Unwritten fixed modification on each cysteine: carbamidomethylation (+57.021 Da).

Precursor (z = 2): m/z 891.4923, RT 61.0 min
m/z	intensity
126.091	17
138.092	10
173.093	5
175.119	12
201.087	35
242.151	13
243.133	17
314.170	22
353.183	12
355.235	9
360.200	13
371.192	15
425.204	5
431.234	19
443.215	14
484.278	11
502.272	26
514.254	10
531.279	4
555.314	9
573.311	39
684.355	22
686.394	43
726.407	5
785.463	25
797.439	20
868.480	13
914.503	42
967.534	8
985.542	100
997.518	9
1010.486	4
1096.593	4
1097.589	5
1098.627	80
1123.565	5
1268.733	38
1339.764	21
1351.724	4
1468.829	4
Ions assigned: 126.091: Imm-K(ac)-NH3, 173.093: a(2), 175.119: y(1), 201.087: b(2), 242.151: int AK[Acetyl], 243.133: int EL, 314.170: b(3), 353.183: int EAK[Acetyl]-H2O, 355.235: int AK[Acetyl]L, 360.200: y(3), 371.192: int EAK[Acetyl], 425.204: b(4)-H2O, 431.234: y(4), 443.215: b(4), 484.278: int LEAK[Acetyl], 502.272: y(5), 514.254: b(5), 573.311: y(6), 684.355: b(6), 686.394: y(7), 785.463: y(8), 797.439: b(7), 868.480: b(8), 914.503: y(9), 967.534: y(10)-H2O, 985.542: y(10), 997.518: b(9), 1096.593: b(10), 1097.589: b(10) M+1, 1098.627: y(11), 1268.733: y(12), 1339.764: y(13), 1468.829: y(14)
Proposed sequence: AELEAK[Acetyl]LAEVLAAANAR
Confidence: 90%
Modifications: acetylation on K6
Formula: C77H132N22O26
Error: +1.0 ppm
Cleavages seen: 14 of 16
Neutral mass: 1780.970 Da
Order not shown by the fragments: A1-E2, N15-A16

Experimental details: Sample details: method: data-dependent acquisition. The protease used was trypsin. The data were collected using HCD fragmentation.